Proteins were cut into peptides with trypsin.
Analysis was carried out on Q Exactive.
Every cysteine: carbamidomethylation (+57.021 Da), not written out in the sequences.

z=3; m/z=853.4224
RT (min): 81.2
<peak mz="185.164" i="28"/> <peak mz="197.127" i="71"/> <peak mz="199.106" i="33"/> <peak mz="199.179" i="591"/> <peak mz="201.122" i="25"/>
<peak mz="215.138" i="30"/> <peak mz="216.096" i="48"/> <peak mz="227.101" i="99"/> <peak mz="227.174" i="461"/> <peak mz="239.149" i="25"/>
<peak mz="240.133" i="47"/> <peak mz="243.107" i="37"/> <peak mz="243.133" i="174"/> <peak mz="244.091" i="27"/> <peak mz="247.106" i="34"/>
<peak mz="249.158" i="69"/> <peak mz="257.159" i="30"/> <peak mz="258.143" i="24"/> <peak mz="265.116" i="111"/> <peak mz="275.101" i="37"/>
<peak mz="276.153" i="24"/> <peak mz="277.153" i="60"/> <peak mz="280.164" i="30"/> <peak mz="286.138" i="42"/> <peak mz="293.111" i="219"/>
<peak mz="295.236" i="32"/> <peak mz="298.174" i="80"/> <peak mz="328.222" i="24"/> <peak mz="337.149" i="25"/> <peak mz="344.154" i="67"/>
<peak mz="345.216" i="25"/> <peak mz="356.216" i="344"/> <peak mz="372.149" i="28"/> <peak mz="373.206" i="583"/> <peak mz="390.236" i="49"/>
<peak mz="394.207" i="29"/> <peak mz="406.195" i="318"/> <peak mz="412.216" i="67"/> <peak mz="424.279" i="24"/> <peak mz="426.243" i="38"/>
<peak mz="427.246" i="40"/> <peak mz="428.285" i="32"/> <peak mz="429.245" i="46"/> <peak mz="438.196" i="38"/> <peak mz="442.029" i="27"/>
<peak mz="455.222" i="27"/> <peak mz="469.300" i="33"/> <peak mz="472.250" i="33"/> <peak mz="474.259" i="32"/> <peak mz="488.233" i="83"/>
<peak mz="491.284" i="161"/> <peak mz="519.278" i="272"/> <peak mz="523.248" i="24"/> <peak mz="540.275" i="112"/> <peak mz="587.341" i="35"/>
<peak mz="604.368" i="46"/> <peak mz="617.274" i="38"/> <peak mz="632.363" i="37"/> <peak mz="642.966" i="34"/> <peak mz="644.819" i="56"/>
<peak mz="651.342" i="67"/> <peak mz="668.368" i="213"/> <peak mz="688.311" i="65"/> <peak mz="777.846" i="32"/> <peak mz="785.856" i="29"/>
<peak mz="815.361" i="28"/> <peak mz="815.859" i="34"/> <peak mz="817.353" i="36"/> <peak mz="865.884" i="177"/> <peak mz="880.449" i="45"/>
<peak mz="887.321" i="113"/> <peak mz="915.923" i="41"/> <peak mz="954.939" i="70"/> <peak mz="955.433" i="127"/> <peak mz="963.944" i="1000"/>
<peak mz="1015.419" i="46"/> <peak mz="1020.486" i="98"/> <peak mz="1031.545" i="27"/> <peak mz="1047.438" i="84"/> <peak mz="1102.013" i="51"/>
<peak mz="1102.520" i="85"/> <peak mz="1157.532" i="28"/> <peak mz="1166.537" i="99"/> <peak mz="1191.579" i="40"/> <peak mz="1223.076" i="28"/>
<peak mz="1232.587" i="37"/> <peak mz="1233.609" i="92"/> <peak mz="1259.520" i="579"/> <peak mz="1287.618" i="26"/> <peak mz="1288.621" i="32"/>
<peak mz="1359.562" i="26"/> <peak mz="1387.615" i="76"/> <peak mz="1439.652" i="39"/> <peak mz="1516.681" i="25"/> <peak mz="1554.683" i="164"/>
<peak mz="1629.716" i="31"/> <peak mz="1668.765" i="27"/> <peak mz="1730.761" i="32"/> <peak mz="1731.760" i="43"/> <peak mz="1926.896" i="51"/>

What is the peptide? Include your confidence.
ILEYIPVTNQKPDTEEAEDPEK, firm, 99%

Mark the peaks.
m/z 197.127: int(PV)
m/z 199.106: int(PE-28)
m/z 199.179: a2
m/z 201.122: int(VT)
m/z 215.138: int(LE-28)
m/z 216.096: int(TN)
m/z 227.101: int(PE)
m/z 227.174: b2
m/z 243.107: int(NQ)
m/z 243.133: int(LE)
m/z 249.158: int(YI-28)
m/z 257.159: int(QK)
m/z 258.143: y2-18
m/z 265.116: int(EY-28)
m/z 275.101: int(EY-18)
m/z 276.153: y2
m/z 277.153: int(YI)
m/z 280.164: int(PVT-18)
m/z 293.111: int(EY)
m/z 298.174: int(PVT)
m/z 328.222: a3
m/z 344.154: int(TNQ)
m/z 356.216: b3
m/z 373.206: y3
m/z 406.195: int(LEY)
m/z 412.216: int(PVTN)
m/z 472.250: int(TNQK)
m/z 488.233: y4
m/z 491.284: a4
m/z 519.278: b4
m/z 540.275: int(PVTNQ)
m/z 604.368: a5
m/z 617.274: y5
m/z 632.363: b5
m/z 668.368: int(PVTNQK)
m/z 688.311: y6
m/z 815.361: y14^2
m/z 815.859: y14^2+i
m/z 817.353: y7
m/z 865.884: y15^2
m/z 954.939: y17-18^2
m/z 955.433: y17-17^2
m/z 963.944: y17^2
m/z 1020.486: y18^2
m/z 1047.438: y9
m/z 1102.013: y19^2
m/z 1102.520: y19^2+i
m/z 1157.532: y20-18^2
m/z 1166.537: y20^2
m/z 1223.076: y21^2
m/z 1259.520: y11
m/z 1387.615: y12
m/z 1629.716: y14
m/z 1730.761: y15
m/z 1731.760: y15+i
m/z 1926.896: y17

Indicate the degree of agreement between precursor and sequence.
Referenced to the computed m/z of 853.4218, the error is +0.7 ppm.

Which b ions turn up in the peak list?
b2, b3, b4 and b5.